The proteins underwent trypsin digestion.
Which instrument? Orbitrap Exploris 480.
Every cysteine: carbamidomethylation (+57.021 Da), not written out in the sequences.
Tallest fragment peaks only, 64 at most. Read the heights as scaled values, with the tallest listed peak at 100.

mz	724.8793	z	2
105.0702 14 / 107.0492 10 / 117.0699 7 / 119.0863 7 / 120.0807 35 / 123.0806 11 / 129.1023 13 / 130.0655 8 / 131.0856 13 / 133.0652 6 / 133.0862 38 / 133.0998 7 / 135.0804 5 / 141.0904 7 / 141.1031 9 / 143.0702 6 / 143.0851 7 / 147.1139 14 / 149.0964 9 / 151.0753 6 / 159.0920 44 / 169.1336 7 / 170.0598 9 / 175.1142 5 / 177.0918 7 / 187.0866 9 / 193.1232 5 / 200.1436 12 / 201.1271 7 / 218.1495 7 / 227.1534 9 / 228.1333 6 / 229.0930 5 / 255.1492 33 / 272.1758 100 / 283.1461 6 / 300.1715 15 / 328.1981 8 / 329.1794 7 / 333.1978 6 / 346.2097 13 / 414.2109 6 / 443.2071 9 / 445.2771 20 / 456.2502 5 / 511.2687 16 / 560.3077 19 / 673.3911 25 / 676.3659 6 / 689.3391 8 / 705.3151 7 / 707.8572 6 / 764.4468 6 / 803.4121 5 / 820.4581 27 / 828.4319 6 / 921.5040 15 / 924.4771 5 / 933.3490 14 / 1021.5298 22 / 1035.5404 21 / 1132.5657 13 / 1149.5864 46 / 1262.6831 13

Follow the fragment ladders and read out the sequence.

In neutral form, the 2+ precursor at m/z 724.8793 has a mass of 1447.744 Da.

With water plus a proton (19.018) as the starting point, the y ladder from the C-terminus reads:
y1 147.1139: +128.0961 = K
y2 218.1495: +71.0356 = A
y3 346.2097: +128.0602 = Q
y4 445.2771: +99.0674 = V
y5 560.3077: +115.0306 = D
y6 673.3911: +113.0834 = L/I
y7 820.4581: +147.0670 = F
y8 921.5040: +101.0459 = T
y9 1035.5404: +114.0364 = N
y10 1149.5864: +114.0460 = N
y11 1262.6831: +113.0967 = L/I
From the end of the y ladder to the whole peptide (MH+): 186.07 = W

Reading the b ions from the N-terminus, with a proton (1.007) as the start:
b2 300.1715: +299.1642 = maybe L/I + W; order not shown
b3 414.2109: +114.0394 = N

It matches WINNTFLDVQAK, which is 1447.746 Da by calculation. The steps do not tell L from I, so the letters chosen there are not shown by the ladders.

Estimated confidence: 0.99
Annotated peaks: y(1) = 147.1139; y(2) = 218.1495; y(3) = 346.2097; y(4) = 445.2771; y(5) = 560.3077; y(6) = 673.3911; y(7) = 820.4581; y(8) = 921.5040; y(9) = 1035.5404; y(10) = 1149.5864; y(11) = 1262.6831; b(2) = 300.1715; b(3) = 414.2109; y(1)-H2O = 129.1023; y(2)-NH3 = 201.1271; y(3)-NH3 = 329.1794; y(6)-H2O^2 = 328.1981; y(10)-NH3 = 1132.5657; a(2) = 272.1758; IN internal = 228.1333; NN internal = 229.0930; imm(F) = 120.0807; imm(W) = 159.0920